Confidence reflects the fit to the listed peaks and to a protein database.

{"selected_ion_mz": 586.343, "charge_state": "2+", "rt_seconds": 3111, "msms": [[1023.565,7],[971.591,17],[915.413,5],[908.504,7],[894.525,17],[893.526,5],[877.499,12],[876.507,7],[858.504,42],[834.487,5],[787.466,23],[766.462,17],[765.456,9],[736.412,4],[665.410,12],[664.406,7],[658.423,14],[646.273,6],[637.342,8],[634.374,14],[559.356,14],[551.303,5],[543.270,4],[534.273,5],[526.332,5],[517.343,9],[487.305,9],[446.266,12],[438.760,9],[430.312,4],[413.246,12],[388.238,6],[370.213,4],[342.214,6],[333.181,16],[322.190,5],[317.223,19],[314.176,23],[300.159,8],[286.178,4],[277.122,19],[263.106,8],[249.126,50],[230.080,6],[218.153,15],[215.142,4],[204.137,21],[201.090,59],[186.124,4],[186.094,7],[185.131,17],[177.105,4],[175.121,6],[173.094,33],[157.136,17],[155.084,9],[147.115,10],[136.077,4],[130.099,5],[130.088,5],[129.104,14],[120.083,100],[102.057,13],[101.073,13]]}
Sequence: AEIAEVLIDAK - 99%
PTMs: none; Molecular formula: C52H90N12O18; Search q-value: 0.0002; Neutral mass: 1170.671 Da; Stretches of unproven order: A1-E2
Fragment assignments:
Imm-E 102.057
y1-H2O 129.104
y1-NH3 130.088
y1 147.115
a2 173.094
b2 201.090
y2 218.153
a3 286.178
internal-AEV 300.159
b3 314.176
y3 333.181
internal-IAEV 413.246
y4 446.266
y5 559.356
y6 658.423
y7 787.466
y8 858.504
y9 971.591
Likely interfering peptide: FEQTFSILGK [z=2] - y2 204.137, b2 277.122, y3 317.223, y5 517.343, y7 765.456, y8 893.526

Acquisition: The sample: material: bacterial cells; medium: meat simulation medium; time: exponential growth phase. Peptides were generated by digestion with trypsin. Run on Q Exactive HF-X, fragmented with HCD.